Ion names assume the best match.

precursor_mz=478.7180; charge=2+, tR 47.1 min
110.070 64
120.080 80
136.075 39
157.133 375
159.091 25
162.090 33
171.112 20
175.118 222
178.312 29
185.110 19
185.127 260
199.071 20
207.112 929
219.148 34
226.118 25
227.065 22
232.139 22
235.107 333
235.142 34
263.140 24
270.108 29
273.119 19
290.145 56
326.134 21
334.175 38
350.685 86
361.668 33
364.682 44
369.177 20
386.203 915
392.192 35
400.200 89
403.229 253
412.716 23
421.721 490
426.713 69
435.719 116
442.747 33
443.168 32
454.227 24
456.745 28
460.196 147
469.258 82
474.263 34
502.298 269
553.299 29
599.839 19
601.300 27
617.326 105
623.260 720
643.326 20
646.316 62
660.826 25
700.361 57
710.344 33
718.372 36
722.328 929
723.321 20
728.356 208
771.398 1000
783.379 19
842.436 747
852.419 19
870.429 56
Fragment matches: 175.118 = y1 +R, 232.139 = y2 +G, 460.196 = y3 +C(+125.05), 623.260 = y4 +Y, 722.328 = y5 +V, 361.668 = y5++, 235.107 = b2 +SF, 334.175 = b3 +V, 443.168 = y3-NH3, 207.112 = a2, 120.080 = imm F, 136.075 = imm Y
Putative IDs: {"SFVYC(+125.05)GR": "good"}
Modified residues: N-ethylmaleimide on C5
Chemical formula: C43H61N11O12S
Monoisotopic mass: 955.4222 Da
Precursor error: -0.8 ppm
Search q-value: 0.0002
Source protein: 60S ribosomal protein L2 (FGENESH: predicted gene_1.22, A0A061BIG9)
Observed mass: 955.421 Da

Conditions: Species listed for the study: Yarrowia lipolytica and Rhodotorula toruloides. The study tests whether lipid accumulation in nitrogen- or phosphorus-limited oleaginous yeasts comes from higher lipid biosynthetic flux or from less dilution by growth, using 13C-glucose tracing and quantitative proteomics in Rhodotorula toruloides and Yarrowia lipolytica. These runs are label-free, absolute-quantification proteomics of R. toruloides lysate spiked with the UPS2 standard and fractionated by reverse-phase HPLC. Experimental condition: strain: IFO0880; material: cells; method: label-free data-dependent acquisition, Orbitrap Fusion Lumos. Digestion was done with trypsin. For these spectra the fragmentation method was HCD.